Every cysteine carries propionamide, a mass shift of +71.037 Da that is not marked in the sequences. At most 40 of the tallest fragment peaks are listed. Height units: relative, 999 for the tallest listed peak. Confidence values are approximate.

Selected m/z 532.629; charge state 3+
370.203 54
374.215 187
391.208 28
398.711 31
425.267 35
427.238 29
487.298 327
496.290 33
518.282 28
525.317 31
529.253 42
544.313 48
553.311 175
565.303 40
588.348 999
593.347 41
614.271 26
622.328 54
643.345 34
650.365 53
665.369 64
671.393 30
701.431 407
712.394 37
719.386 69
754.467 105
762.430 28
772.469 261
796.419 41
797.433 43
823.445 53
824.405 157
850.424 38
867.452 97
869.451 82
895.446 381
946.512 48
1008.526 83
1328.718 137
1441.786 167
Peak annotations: 374.215 is y3 +AQR | 487.298 is y4 +L | 588.348 is y5 +T | 701.431 is y6 +L | 772.469 is y7 +A | 946.512 is y8 +C | 1328.718 is y11 +REP | 1441.786 is y12 +L | 553.311 is b5 | 650.365 is b6 +P | 824.405 is b7 +C | 895.446 is b8 +A | 1008.526 is b9 +L | 754.467 is y7-H2O | 712.394 is y12-H2O 2+ | 525.317 is a5 | 796.419 is a7 | 867.452 is a8 | 496.290 is int(PLRE)
Peptide call: GPLREPCALTLAQR
Match probability: 99%
Chemical formula: C68H118N22O20S | Calculated mass: 1594.8613 Da | Bonds covered: 9 of 13 | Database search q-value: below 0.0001 | From protein: Inositol polyphosphate 5-phosphatase OCRL (OCRL, Q01968) | Position in protein: 22-35 | Taxon: Homo sapiens | Residues the ladder does not order: G1-P2, R4-E5, A12-R14

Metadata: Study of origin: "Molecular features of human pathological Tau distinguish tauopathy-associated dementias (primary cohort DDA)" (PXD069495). The sample material stems from Homo sapiens. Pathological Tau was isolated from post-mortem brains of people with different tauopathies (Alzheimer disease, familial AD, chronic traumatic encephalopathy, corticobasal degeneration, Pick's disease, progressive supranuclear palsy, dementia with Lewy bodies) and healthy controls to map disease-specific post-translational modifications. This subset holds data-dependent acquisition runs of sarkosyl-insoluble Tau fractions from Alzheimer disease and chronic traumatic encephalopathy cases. Experimental condition: material: cerebral cortex; clinical group: Alzheimer disease; extract: sarkosyl-insoluble fraction. Proteins were subjected to digestion with trypsin. MS used: timsTOF Pro.